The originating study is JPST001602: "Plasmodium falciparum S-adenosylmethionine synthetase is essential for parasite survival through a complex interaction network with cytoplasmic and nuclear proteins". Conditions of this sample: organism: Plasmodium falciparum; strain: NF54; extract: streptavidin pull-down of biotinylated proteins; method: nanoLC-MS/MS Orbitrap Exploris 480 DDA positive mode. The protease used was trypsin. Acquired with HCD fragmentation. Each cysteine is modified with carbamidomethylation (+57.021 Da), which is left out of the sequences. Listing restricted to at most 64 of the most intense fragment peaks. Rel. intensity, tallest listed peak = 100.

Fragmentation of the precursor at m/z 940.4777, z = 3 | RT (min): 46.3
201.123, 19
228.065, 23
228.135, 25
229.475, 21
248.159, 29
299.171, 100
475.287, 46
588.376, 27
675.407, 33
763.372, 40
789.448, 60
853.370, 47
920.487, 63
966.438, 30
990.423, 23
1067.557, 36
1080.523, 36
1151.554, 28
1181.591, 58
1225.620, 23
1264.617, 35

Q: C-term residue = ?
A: Lysine (K).

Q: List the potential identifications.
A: NAIETQDEHIINFLNFMNSINLTK
Estimated probability: 98%

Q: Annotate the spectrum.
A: 201.123 is int(SI), 228.135 is int(IN), 248.159 is y2, 299.171 is b3, 475.287 is y4, 588.376 is y5, 675.407 is y6, 763.372 is b13++, 789.448 is y7, 920.487 is y8, 1067.557 is y9, 1151.554 is b10, 1181.591 is y10, 1264.617 is b11

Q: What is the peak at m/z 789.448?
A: You are looking at y7 at m/z 789.448, which corresponds to the last 7 residues (NSINLTK), charge 1+.

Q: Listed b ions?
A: b3, b10, b11 and b13.

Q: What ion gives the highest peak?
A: The signal at m/z 299.171 is annotated b3: the first 3 residues (NAI), charge 1+.

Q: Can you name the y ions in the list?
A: y2, y4, y5, y6, y7, y8, y9 and y10.